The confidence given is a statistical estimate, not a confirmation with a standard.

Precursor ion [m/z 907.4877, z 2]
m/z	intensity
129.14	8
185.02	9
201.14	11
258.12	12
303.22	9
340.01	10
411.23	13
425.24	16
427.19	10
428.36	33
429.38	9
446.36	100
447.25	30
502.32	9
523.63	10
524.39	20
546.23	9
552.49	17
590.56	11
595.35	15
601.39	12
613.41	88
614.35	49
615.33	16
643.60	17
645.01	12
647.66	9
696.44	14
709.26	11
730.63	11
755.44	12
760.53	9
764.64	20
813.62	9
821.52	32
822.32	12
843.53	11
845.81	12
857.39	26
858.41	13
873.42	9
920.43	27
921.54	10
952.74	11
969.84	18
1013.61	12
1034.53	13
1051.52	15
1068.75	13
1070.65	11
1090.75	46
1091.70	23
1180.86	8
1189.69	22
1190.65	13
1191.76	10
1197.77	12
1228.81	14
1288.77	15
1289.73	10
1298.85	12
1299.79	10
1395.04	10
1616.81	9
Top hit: TPPMVVVGIVGYVETPR
How sure: fairly confident, 90%
Elemental formula: C83H136N20O23S
Precursor mass error: -11.0 ppm
Explained intensity: 28%
Cleavages seen: 10 of 16
Taxon: Homo sapiens
Peptide ends: one end was not made by the enzyme
Residues whose order the peaks leave open: P2-M4, G8-I9, E14-R17
Peaks accounted for:
129.14	8	n/a
185.02	9	n/a
201.14	11	n/a
258.12	12	n/a
303.22	9	n/a
340.01	10	n/a
411.23	13	n/a
425.24	16	n/a
427.19	10	b4
428.36	33	n/a
429.38	9	n/a
446.36	100	n/a
447.25	30	n/a
502.32	9	y4
523.63	10	n/a
524.39	20	n/a
546.23	9	n/a
552.49	17	n/a
590.56	11	n/a
595.35	15	y11^2
601.39	12	y5
613.41	88	n/a
614.35	49	n/a
615.33	16	n/a
643.60	17	n/a
645.01	12	y12^2
647.66	9	n/a
696.44	14	a7
709.26	11	n/a
730.63	11	n/a
755.44	12	n/a
760.53	9	n/a
764.64	20	y6
813.62	9	n/a
821.52	32	y7
822.32	12	n/a
843.53	11	n/a
845.81	12	n/a
857.39	26	y16^2
858.41	13	n/a
873.42	9	n/a
920.43	27	y8
921.54	10	y8 iso1
952.74	11	n/a
969.84	18	n/a
1013.61	12	n/a
1034.53	13	n/a
1051.52	15	n/a
1068.75	13	n/a
1070.65	11	n/a
1090.75	46	y10
1091.70	23	y10 iso1
1180.86	8	n/a
1189.69	22	y11
1190.65	13	y11 iso1
1191.76	10	n/a
1197.77	12	n/a
1228.81	14	n/a
1288.77	15	y12
1289.73	10	y12 iso1
1298.85	12	n/a
1299.79	10	n/a
1395.04	10	n/a
1616.81	9	n/a

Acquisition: The material is from Homo sapiens. Experimental condition: strain: U2OS; material: whole cell extract; treatment: paclitaxel (mitotic arrest); dose: 1 µg/ml; time: 18 h; extract: anti-GFP affinity purification, on-bead digest. Proteins were proteolysed with trypsin. Spectra from Orbitrap Fusion. Fragment tolerance: 0.5 m/z.